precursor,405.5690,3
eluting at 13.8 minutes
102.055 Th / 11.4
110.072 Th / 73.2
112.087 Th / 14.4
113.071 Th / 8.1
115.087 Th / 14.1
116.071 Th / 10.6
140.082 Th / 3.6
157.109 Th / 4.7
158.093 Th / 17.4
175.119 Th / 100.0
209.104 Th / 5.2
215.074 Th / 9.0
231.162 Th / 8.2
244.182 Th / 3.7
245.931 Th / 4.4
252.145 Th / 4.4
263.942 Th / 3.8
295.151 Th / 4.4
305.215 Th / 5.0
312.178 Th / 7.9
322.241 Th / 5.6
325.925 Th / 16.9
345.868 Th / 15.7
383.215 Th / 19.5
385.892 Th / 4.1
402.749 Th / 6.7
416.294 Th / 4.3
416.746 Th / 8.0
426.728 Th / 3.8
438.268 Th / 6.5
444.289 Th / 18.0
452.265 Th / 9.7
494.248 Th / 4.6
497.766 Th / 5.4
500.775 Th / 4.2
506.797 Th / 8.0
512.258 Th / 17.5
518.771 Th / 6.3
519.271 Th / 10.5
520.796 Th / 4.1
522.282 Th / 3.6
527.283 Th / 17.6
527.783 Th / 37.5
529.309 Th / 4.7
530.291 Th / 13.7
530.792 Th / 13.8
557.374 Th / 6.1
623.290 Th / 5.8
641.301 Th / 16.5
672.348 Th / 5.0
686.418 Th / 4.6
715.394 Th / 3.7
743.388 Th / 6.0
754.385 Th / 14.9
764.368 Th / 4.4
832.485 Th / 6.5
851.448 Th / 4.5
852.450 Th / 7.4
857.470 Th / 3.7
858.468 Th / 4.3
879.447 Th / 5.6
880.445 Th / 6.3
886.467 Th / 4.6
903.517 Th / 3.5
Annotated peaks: 175.119 = y1; 110.072 = Imm-H; 383.215 = y3; 512.258 = y4; 158.093 = y1-17; 641.301 = y5; 754.385 = y6; 112.087 = Imm-R-17; 102.055 = Imm-E; 452.265 = b5^2+; 231.162 = b1^2+; 416.746 = b4^2+; 312.178 = y2; 832.485 = b4; 557.374 = b2-17; 623.290 = y5-18; 209.104 = AH internal; 305.215 = tag ion; 157.109 = y1-18; 494.248 = y4-18; 686.418 = b3-17; 295.151 = y2-17; 520.796 = b6^2+; 903.517 = b5
Candidates:
  (tmtpro)-RLEEAHR	0.99
Mods: a TMTpro tag on the N-terminus | Molecular formula: C45[13C]7H88N16[15N]2O15 | Theoretical neutral mass: 1213.6852 Da | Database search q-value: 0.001 | From protein: Spectrin beta chain, non-erythrocytic 1 (SPTBN1, Q01082) | Protein positions: 1587-1593 | Species: Homo sapiens | Neutral mass: 1213.685 Da | Stretches of unproven order: none

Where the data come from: The biological material was derived from Homo sapiens. Sample details: material: cells; health: childhood B cell precursor acute lymphoblastic leukemia; extract: soluble protein after heat treatment; fraction: 55. The proteins were cleaved with trypsin. Instrument and fragmentation method: Q Exactive HF, HCD.